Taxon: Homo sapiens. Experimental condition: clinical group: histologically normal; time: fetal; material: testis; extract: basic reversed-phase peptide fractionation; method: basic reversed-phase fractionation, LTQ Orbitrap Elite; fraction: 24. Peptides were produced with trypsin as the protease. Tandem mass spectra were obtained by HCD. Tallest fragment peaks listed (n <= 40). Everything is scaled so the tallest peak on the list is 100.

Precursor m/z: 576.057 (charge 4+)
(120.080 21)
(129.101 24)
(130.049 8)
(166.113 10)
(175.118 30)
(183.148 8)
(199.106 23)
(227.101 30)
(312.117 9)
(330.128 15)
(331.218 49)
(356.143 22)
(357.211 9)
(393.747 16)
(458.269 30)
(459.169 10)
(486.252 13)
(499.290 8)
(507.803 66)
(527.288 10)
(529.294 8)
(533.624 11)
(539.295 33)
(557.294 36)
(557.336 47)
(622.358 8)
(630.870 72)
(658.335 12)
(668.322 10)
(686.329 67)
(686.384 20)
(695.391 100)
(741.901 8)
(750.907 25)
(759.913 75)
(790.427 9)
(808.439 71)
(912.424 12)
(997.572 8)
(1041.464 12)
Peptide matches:
1. KVEEAEPEEFVVEKVLDRR (near certain, 99%)
Calculated mass: 2300.2012 Da | Source protein: Chromobox protein homolog 3 (CBX3, Q13185) | Measured neutral mass: 2300.199 Da
Assignments:
175.118  y1
331.218  y2
166.113  y2 2+
393.747  y6 2+
458.269  y7 2+
507.803  y8 2+
557.336  y9 2+
630.870  y10 2+
695.391  y11 2+
759.913  y12 2+
808.439  y13 2+
539.295  y13 3+
357.211  b3
486.252  b4
557.294  b5
686.329  b6
912.424  b8
1041.464  b9
997.572  y8-NH3
499.290  y8-NH3 2+
622.358  y10-NH3 2+
686.384  y11-H2O 2+
750.907  y12-H2O 2+
668.322  b6-H2O
529.294  a5
658.335  a6
199.106  EP-CO internal
227.101  EP internal
312.117  EEA-H2O internal
330.128  EEA internal
356.143  EPE internal
459.169  EEAE internal
120.080  imm(F)